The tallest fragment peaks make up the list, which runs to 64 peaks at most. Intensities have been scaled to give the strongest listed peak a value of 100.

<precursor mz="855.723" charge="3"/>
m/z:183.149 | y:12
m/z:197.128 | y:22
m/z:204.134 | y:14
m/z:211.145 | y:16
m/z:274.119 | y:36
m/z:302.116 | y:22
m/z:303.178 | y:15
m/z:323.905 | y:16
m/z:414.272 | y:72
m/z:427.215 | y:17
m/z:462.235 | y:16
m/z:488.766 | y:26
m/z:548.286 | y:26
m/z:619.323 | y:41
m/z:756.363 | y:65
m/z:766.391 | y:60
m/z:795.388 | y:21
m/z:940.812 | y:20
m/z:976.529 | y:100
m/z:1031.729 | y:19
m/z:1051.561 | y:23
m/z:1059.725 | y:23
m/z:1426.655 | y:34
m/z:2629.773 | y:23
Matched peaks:
- int PL-CO, 183.149
- int PL, 211.145
- a2, 274.119
- b2, 302.116
- y8^2, 488.766
- y4, 548.286
- y5, 619.323
- y6, 766.391
- y8, 976.529
- y12, 1426.655
Peptide call: DWSANFSSMLGYDDPLFAELMR (prob. 90%)
Mods: none
Monoisotopic mass: 2564.1352 Da
Matched intensity: 51%
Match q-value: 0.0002
Order taken from the database: D1-W2, S3-L10, G11-D14, P15-L16, E19-R22

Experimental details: Apparently 1 µg total protein injected on a Q Exactive with a 12 cm column at room temperature; acetic acid may have been used in extraction. Protease: trypsin. The fragmentation method was HCD.